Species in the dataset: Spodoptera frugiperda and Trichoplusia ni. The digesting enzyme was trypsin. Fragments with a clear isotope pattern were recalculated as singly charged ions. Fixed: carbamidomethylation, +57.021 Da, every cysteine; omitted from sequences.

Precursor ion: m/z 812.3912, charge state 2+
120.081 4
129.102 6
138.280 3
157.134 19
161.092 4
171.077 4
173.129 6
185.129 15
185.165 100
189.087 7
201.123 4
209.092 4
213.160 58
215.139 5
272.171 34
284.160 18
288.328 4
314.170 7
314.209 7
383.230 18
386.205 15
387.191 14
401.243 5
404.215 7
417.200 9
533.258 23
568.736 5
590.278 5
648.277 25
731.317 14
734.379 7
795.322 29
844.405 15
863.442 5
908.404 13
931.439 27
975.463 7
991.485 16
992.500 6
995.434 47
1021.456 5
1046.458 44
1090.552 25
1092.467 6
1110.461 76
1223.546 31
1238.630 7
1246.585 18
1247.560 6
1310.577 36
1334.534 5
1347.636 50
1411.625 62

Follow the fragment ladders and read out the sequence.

The neutral mass of the precursor (m/z 812.3912, 2+) is 1622.768 Da.

y ladder, read from the C-terminal end, beginning with water plus a proton (19.018):
y? 404.215: +385.197 = residues left unassigned
y? 533.258: +129.043 = E
y? 648.277: +115.019 = D
y? 795.322: +147.045 = M(+15.99)
y? 908.404: +113.082 = L/I
y? 995.434: +87.030 = S
y? 1110.461: +115.027 = D
y? 1223.546: +113.085 = L/I
y? 1310.577: +87.031 = S
y? 1411.625: +101.048 = T
Beyond the last y ion, up to the whole peptide (MH+): 212.15 = possibly L/I + V

With a proton (1.007) as the starting point, the b ladder from the N-terminus reads:
b2 213.160: +212.153 = possibly L/I + V
b3 314.209: +101.049 = T
b4 401.243: +87.034 = S

Result: (212.153 Da)TSLDSLM[+15.9949]DE(385.197 Da), incomplete where a mass is shown. L is written for L/I.

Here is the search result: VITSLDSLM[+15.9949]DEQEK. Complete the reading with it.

212.153 = VI (calculated 212.152)
385.197 = QEK (calculated 385.196)
Whole peptide: calculated 1622.771 Da, measured 1622.768.

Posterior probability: 0.99
Identified fragments:
* 129.102 = y1-H2O
* 161.092 = int. TS-CO
* 171.077 = int. TS-H2O
* 173.129 = int. SL-CO
* 185.165 = a2
* 189.087 = int. TS
* 201.123 = int. SL
* 213.160 = b2
* 215.139 = int. IT
* 314.209 = b3
* 383.230 = b4-H2O
* 386.205 = y3-H2O
* 387.191 = y3-NH3
* 401.243 = b4
* 404.215 = y3
* 417.200 = int. TSLD
* 533.258 = y4
* 648.277 = y5
* 731.317 = y6-CH4SO
* 795.322 = y6
* 844.405 = y7-CH4SO
* 908.404 = y7
* 931.439 = y8-CH4SO
* 995.434 = y8
* 1046.458 = y9-CH4SO
* 1110.461 = y9
* 1223.546 = y10
* 1246.585 = y11-CH4SO
* 1310.577 = y11
* 1347.636 = y12-CH4SO
* 1411.625 = y12